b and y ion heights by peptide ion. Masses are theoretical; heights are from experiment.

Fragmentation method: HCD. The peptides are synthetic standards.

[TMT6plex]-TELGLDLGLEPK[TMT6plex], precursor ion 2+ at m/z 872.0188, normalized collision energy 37
331.218	11	b1
376.276	9	y1
460.260	31	b2
473.328	100	y2
573.345	13	b3
602.371	10	y3
630.366	15	b4
715.455	8	y4
743.450	8	b5
772.477	10	y5
858.477	32	b6
885.561	12	y6
971.561	6	b7
1000.588	4	y7
1028.583	11	b8
1113.672	3	y8
1141.667	7	b9
1170.693	4	y9
1270.709	11	b10
1283.777	2	y10

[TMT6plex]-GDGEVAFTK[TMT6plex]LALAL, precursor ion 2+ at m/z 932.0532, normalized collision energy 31
203.139	1	y2
287.192	5	b1
402.219	34	b2
459.240	3	b3
588.283	17	b4
682.385	29	b9^2
687.351	14	b5
738.927	46	b10^2
758.388	13	b6
774.445	92	b11^2
830.987	100	b12^2
857.602	5	y6
866.506	80	b13^2
905.457	8	b7
958.650	7	y7
1006.504	3	b8
1105.718	5	y8
1176.755	7	y9
1275.824	3	y10
1461.888	6	y12

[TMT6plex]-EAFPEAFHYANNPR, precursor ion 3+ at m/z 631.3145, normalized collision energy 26
175.119	5	y1
272.172	7	y2
359.213	4	b1
386.215	2	y3
430.250	4	b2
436.212	73	y7^2
500.258	11	y4
509.746	18	y8^2
545.265	31	y9^2
571.295	52	y5
577.318	30	b3
579.793	62	b8^2
658.313	7	y11^2
661.324	25	b9^2
674.371	1	b4
696.843	9	b10^2
731.847	2	y12^2
734.358	100	y6
753.864	5	b11^2
767.365	4	y13^2
803.414	32	b5
810.886	12	b12^2
859.412	2	b13^2
871.417	39	y7
874.451	42	b6
1018.485	9	y8
1021.519	61	b7
1089.522	4	y9
1218.565	1	y10
1315.618	1	y11

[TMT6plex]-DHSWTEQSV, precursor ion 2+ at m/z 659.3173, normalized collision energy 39
118.086	25	y1
205.118	23	y2
333.177	3	y3
345.197	94	b1
378.187	17	b4^2
428.711	5	b5^2
482.256	82	b2
493.232	7	b6^2
569.288	100	b3
755.367	17	b4
856.415	13	b5
985.458	9	b6

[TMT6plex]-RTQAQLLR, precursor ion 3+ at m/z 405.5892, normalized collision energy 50
175.119	100	y1
193.639	5	b1^2
244.163	3	b2^2
288.203	13	y2
308.192	9	b3^2
343.711	4	b4^2
401.287	8	y3
407.740	3	b5^2
487.319	22	b2
529.346	2	y4
600.383	4	y5
615.378	3	b3
686.415	3	b4

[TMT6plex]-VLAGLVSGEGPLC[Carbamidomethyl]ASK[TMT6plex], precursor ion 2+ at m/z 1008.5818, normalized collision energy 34
329.239	100	b1
376.276	34	y1
442.323	81	b2
463.308	38	y2
513.360	69	b3
534.345	28	y3
570.381	53	b4
574.303	1	y9^2
617.819	2	y10^2
667.353	1	y11^2
683.465	81	b5
694.376	31	y4
782.534	65	b6
807.460	4	y5
844.466	2	y15^2
869.566	24	b7
904.512	25	y6
926.587	7	b8
961.534	50	y7
1055.630	25	b9
1090.576	7	y8
1112.651	10	b10
1147.598	23	y9
1234.630	36	y10
1322.788	4	b12
1333.698	15	y11
1446.782	3	y12
1482.819	2	b13
1503.804	11	y13
1553.856	2	b14
1574.841	7	y14
1640.888	1	b15
1687.925	4	y15

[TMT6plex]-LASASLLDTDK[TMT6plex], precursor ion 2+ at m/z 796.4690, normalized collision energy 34
343.254	52	b1
376.276	100	y1
414.291	36	b2
491.303	9	y2
501.323	24	b3
572.361	21	b4
592.350	56	y3
659.393	23	b5
707.377	20	y4
772.477	22	b6
820.461	18	y5
885.561	14	b7
933.545	8	y6
1000.588	29	b8
1020.577	12	y7
1091.615	8	y8
1101.635	3	b9
1178.647	14	y9
1216.662	23	b10
1249.684	18	y10

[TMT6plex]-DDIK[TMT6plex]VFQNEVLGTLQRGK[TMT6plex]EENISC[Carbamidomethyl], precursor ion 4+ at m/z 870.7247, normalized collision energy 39
179.048	41	y1
266.081	30	y2
345.197	35	b1
460.224	100	b2
465.787	57	b4^2
515.321	39	b5^2
573.308	15	b3
588.855	35	b6^2
652.884	26	b7^2
709.906	24	b8^2
772.442	10	b16^3
774.427	48	b9^2
823.961	17	b10^2
860.946	6	y13^2
880.503	5	b11^2
909.014	3	b12^2
917.488	6	y14^2
930.566	7	b4
959.538	6	b13^2
967.022	5	y15^2
1088.565	4	y17^2
1165.572	5	y8
1720.885	2	y13

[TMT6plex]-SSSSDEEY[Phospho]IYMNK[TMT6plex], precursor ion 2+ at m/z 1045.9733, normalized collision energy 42
317.202	47	b1
376.276	55	y1
404.234	31	b2
490.319	46	y2
491.266	22	b3
578.298	16	b4
621.359	50	y3
693.325	100	b5
784.422	29	y4
822.368	32	b6
897.507	6	y5
951.410	56	b7
1194.440	14	b8

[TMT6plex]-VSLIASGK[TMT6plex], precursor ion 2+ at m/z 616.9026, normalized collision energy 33
329.239	80	b1
376.276	28	y1
416.271	51	b2
433.297	31	y2
520.329	57	y3
529.355	63	b3
591.366	100	y4
642.439	62	b4
704.450	51	y5
713.476	37	b5
800.508	14	b6
817.534	21	y6
857.529	4	b7
904.567	82	y7

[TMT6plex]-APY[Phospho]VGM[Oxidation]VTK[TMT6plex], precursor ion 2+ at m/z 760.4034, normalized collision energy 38
301.207	100	b1
376.276	16	y1
398.260	1	b2
477.323	13	y2
576.392	5	y3
610.303	4	y8^2
641.290	2	b3
740.358	2	b4
780.449	2	y5
797.380	1	b5
1219.599	4	y8

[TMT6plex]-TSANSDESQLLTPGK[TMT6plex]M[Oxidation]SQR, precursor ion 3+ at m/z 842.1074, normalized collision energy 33
175.119	35	y1
269.126	2	y4^2
303.178	15	y2
331.218	27	b1
390.210	15	y3
418.250	26	b2
489.287	35	b3
524.792	7	y7^2
603.330	45	b4
688.400	2	y10^2
690.362	28	b5
805.389	100	b6
934.432	58	b7
1021.464	36	b8
1048.577	15	y7
1149.522	54	b9
1262.606	26	b10
1375.690	12	b11
1476.738	7	b12